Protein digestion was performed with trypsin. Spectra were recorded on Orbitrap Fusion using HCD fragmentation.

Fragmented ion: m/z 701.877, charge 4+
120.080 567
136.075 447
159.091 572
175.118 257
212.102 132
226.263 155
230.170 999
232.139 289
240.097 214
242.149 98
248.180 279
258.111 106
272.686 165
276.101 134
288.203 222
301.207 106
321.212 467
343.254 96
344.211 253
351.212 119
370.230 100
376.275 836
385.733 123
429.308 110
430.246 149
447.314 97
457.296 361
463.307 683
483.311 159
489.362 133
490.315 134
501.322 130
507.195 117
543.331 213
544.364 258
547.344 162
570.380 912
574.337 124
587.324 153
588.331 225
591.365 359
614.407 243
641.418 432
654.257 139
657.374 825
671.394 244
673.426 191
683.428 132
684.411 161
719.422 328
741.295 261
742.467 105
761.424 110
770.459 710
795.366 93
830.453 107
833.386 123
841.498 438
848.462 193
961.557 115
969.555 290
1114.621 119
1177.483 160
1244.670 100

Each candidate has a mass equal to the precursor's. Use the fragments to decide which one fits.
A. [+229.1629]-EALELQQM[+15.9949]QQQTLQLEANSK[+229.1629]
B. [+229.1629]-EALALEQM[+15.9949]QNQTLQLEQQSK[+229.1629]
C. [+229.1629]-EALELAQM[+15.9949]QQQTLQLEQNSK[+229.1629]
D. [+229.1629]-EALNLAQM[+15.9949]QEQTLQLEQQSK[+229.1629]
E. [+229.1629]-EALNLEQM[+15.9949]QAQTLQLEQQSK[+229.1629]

Chosen: D ([+229.1629]-EALNLAQM[+15.9949]QEQTLQLEQQSK[+229.1629]). Matched b and y fragment ions: 4 for A, 8 for B, 4 for C, 12 for D and 10 for E.

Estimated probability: 0.99
Annotated peaks:
whole tag: 230.170
y4-H2O^2+: 351.212
y1: 376.275
b2: 430.246
y2: 463.307
b3: 543.331
y3-NH3: 574.337
y3: 591.365
b4: 657.374
y4: 719.422
a5: 742.467
b5: 770.459
y5-H2O: 830.453
b6: 841.498
y5: 848.462
y6: 961.557
b7: 969.555